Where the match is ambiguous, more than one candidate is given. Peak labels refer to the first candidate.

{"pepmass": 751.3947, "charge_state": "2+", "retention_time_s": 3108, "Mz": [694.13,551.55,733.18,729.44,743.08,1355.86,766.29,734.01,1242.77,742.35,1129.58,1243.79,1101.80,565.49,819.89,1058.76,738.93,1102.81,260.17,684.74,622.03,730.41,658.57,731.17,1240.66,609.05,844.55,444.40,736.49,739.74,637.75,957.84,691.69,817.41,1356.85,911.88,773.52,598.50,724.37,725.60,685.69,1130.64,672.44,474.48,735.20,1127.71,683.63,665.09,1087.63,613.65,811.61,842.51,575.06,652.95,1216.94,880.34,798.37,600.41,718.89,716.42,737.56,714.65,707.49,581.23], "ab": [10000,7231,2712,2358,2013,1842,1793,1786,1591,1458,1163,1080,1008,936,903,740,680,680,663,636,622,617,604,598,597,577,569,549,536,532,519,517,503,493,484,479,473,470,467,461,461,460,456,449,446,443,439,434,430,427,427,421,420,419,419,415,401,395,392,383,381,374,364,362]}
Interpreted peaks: {"260.17": "y2", "444.40": "y4", "551.55": "y10^2", "565.49": "b11^2", "609.05": "y11^2", "658.57": "b7", "694.13": "y13^2", "729.44": "y6", "730.41": "y6 M+1", "742.35": "parent-H2O^2", "773.52": "b8", "844.55": "y7", "957.84": "y8", "1058.76": "b10", "1101.80": "y10", "1102.81": "y10 M+1", "1129.58": "b11", "1130.64": "b11 M+1", "1216.94": "y11", "1242.77": "b12", "1243.79": "b12 M+1", "1355.86": "b13", "1356.85": "b13 M+1"}
Best match: N(+0.98)GLDGSIDREAILK
Estimated confidence: high, 98%
Theoretical neutral mass: 1500.7784 Da | Bonds covered: 10 of 13 | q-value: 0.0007 | Source protein: Uncharacterized protein (SAMN02745229_02497, A0A1M5ZNI9) | Taxon: Butyrivibrio fibrisolvens | Measured neutral mass: 1500.775 Da

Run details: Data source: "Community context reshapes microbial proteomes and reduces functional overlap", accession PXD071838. Seven gut bacterial species were grown in YCFA medium with wheat straw fiber or fructose as single cultures, pairwise cultures and four-member consortia to test how community partners reshape each species' proteome. Cell pellets and culture supernatants were profiled by GeLC-MS/MS or fractionated shotgun proteomics. The digestion used trypsin. These are CID spectra. MS2 resolution: low (0.5 m/z tolerance).